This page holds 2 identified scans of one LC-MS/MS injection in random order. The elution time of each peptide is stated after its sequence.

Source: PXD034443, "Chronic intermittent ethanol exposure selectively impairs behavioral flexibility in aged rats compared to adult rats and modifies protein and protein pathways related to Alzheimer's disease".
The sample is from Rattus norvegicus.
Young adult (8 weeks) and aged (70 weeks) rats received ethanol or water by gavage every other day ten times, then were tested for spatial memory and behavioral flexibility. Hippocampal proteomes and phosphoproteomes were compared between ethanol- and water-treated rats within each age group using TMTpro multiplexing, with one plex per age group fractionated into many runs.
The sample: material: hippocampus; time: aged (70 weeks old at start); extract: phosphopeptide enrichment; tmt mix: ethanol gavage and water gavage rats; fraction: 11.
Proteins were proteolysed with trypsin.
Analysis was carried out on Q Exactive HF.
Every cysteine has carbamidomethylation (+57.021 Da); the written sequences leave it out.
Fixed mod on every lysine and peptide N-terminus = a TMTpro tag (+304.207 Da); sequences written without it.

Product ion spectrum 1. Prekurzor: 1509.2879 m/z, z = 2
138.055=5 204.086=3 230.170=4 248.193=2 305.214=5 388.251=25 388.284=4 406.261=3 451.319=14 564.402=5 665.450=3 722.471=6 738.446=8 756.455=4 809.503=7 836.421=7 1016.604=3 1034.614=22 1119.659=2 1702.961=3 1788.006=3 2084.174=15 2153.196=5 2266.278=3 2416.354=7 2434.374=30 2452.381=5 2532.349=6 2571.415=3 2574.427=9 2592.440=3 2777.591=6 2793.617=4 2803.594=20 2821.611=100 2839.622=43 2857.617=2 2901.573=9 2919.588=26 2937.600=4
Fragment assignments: 305.214 -> intact tag, 451.319 -> y1, 564.402 -> y2, 665.450 -> y3, 722.471 -> y4, 809.503 -> y5, 836.421 -> b5-H3PO4, 1016.604 -> y7-H2O, 1034.614 -> y7, 1702.961 -> y13, 2084.174 -> y16, 2153.196 -> y17-H3PO4, 2266.278 -> y18-H3PO4, 2434.374 -> y20-H3PO4, 2532.349 -> y20
Top candidate: T(+79.97)PALS(+79.97)PQRPLTTQQPQSGTLK - 0.98
RT (min): 87.0

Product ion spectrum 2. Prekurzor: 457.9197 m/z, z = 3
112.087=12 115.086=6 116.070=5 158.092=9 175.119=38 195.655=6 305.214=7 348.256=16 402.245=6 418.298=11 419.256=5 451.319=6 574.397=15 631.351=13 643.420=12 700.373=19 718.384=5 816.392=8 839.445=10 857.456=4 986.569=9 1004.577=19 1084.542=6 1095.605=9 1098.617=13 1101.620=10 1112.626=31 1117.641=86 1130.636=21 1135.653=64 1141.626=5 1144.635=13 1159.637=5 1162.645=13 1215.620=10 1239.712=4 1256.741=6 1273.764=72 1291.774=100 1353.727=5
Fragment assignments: 112.087 -> imm. R-NH3, 158.092 -> y1-NH3, 175.119 -> y1, 305.214 -> intact tag, 402.245 -> y3, 418.298 -> b1, 574.397 -> b2, 631.351 -> y5, 643.420 -> b3-H3PO4, 700.373 -> y6-H3PO4, 986.569 -> b6-H3PO4, 1084.542 -> b6
Top candidate: IRS(+79.97)QTNLR - 0.90; alternatively IRSQT(+79.97)NLR - 0.05
The doubt is over which residue is modified.
RT (min): 39.5